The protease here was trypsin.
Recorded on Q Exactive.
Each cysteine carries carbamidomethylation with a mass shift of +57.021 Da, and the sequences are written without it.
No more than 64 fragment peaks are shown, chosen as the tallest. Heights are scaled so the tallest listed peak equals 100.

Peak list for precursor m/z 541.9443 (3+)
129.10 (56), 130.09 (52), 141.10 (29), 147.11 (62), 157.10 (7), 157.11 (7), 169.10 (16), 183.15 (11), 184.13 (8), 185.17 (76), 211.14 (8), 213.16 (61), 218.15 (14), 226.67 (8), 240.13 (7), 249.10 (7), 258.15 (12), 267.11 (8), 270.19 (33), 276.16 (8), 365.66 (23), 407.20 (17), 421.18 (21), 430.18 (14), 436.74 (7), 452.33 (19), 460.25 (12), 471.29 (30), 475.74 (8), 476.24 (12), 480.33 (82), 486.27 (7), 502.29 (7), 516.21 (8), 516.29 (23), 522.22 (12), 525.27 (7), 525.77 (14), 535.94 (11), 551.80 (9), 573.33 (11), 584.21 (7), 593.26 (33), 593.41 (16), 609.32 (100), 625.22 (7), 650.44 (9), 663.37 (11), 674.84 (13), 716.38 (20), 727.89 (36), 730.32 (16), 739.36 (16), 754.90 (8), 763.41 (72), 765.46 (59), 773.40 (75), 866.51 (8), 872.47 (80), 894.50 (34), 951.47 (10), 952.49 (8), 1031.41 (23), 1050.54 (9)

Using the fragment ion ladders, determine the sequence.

The precursor's neutral mass is 1622.811 Da, given m/z 541.9443 and charge 3+.

Start at 19.018 (water plus a proton) and follow the y series from the C-terminus:
y1 147.11: +128.09 = K
y2 276.16: +129.05 = E
y3 407.20: +131.04 = M
y4 522.22: +115.02 = D
y5 593.26: +71.04 = A
y6 730.32: +137.06 = H
y ion 1031.41: +301.09 = a gap that fits D + W (order open)
Between the last y ion and the whole peptide (MH+): 592.41 = a gap (residues unknown)

b series (read from the N-terminus; start 1.007, a proton):
b2 270.19: +269.18 = a gap that fits L/I + R (order open)
b4 480.33: +210.14 = a gap that fits L/I + P (order open)
b5 593.41: +113.08 = L/I
b6 650.44: +57.03 = G
b7 765.46: +115.02 = D
b8 894.50: +129.04 = E

What the steps support is (269.18 Da)(210.14 Da)LGDEHADMEK; they leave the rest open. L = Leu or Ile.

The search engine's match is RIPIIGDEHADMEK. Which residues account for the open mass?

RI weighs 269.185, for the gap of 269.18.
PI weighs 210.137, for the gap of 210.14.
The whole peptide comes to 1622.809 Da, against 1622.811 measured.

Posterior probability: 99%
Marked peaks:
  129.10 y1-H2O
  130.09 y1-NH3
  147.11 y1
  183.15 int(IP-CO)
  184.13 b3++
  211.14 int(IP)
  249.10 int(EH-H2O)
  258.15 y2-H2O
  267.11 int(EH)
  270.19 b2
  276.16 y2
  365.66 y6++
  407.20 y3
  421.18 y7-H2O++
  430.18 y7++
  452.33 a4
  480.33 b4
  516.21 y9++
  516.29 b9++
  522.22 y4
  535.94 precursor-H2O+++
  551.80 b10++
  593.26 y5
  593.41 b5
  609.32 b11++
  650.44 b6
  674.84 b12++
  730.32 y6
  739.36 b13++
  765.46 b7
  866.51 a8
  894.50 b8
  1031.41 y9
Probably mixed in: LVVGGGMPVQK [z=2] - b2 213.16, y4 471.29, y7 716.38, y8 773.40, y9 872.47